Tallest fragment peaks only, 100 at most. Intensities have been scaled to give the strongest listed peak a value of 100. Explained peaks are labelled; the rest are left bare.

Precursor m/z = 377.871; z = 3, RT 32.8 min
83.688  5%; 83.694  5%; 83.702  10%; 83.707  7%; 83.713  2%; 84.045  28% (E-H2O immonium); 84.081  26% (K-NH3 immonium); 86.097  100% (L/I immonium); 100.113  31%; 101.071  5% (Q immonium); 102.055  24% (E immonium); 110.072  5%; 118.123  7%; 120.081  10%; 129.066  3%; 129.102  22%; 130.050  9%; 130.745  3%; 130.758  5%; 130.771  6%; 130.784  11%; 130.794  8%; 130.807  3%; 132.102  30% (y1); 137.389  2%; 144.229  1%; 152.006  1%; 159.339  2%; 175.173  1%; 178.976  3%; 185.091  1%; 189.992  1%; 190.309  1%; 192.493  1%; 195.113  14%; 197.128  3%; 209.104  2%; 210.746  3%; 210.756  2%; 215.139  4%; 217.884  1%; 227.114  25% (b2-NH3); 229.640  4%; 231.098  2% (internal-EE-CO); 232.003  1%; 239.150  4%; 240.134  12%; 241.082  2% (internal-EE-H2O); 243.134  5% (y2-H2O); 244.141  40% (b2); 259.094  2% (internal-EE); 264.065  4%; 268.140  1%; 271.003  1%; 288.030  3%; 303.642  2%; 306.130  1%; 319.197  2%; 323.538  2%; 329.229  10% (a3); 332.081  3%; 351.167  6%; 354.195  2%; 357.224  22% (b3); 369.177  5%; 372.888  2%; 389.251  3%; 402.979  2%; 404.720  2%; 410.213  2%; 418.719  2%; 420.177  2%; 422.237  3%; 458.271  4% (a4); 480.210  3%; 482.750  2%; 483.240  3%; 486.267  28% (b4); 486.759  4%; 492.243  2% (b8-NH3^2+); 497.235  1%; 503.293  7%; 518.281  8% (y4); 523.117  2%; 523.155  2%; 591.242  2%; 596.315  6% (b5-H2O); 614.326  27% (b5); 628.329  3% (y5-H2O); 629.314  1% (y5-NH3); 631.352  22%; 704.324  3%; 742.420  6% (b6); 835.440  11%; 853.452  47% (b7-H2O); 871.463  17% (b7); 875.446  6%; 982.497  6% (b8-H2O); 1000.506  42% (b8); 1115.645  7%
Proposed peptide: SRIEQKEEL 98%
PTMs: none | Elemental formula: C47H82N14O18 | Calculated mass: 1130.5932 Da | Bonds covered: 7 of 8 | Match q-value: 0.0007 | Species: Homo sapiens | Neutral mass: 1130.591 Da | Stretches of unproven order: S1-R2

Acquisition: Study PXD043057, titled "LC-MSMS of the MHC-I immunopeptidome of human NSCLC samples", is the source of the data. Taxonomy: Homo sapiens. Keep in mind that nobody digested this sample with a protease before measuring it. Data acquired on orbitrap.